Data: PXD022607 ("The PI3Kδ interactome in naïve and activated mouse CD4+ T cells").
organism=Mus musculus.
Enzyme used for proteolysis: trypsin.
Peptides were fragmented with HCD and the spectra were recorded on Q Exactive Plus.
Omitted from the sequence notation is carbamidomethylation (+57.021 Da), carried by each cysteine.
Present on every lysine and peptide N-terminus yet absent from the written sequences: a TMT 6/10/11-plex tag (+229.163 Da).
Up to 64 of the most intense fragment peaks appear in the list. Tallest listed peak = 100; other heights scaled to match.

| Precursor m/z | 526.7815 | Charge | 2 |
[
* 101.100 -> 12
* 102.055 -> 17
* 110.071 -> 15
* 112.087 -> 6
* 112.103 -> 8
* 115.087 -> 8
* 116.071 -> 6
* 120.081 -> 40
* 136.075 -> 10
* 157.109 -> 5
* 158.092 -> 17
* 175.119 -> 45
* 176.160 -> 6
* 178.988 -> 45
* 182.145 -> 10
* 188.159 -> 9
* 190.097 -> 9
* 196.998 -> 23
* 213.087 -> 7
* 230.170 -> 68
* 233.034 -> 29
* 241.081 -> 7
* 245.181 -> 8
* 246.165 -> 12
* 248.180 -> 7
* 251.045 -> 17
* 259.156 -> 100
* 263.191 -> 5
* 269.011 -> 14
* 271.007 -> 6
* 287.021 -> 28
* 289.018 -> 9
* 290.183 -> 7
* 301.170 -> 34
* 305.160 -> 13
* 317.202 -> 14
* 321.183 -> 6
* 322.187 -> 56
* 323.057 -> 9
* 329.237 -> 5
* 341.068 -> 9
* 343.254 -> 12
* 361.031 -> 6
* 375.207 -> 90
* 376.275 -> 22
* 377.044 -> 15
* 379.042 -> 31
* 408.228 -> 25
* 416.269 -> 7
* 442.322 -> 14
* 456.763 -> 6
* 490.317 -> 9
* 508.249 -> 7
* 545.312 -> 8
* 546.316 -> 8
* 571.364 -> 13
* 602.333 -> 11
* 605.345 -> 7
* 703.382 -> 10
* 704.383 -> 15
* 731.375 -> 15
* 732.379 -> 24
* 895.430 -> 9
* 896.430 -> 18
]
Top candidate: SVEGEFR
Confidence in the match: secure
Modified residues: only the fixed ones
Monoisotopic mass: 1051.5501 Da
Mass error: -1.6 ppm
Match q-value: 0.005
Protein match: 28S rRNA (uridine-N(3))-methyltransferase (Spout1, Q3UHX9)
Observed mass: 1051.548 Da
Order taken from the database: none
Explained peaks:
| m/z | ion |
|---|---|
| 175.119 | y1 |
| 322.187 | y2 |
| 508.249 | y4 |
| 317.202 | b1 |
| 416.269 | b2 |
| 545.312 | b3 |
| 602.333 | b4 |
| 731.375 | b5 |
| 157.109 | y1-H2O |
| 158.092 | y1-NH3 |
| 305.160 | y2-NH3 |
| 703.382 | a5 |
| 102.055 | imm(E) |
| 112.087 | imm(R-NH3) |
| 120.081 | imm(F) |
| 230.170 | whole tag |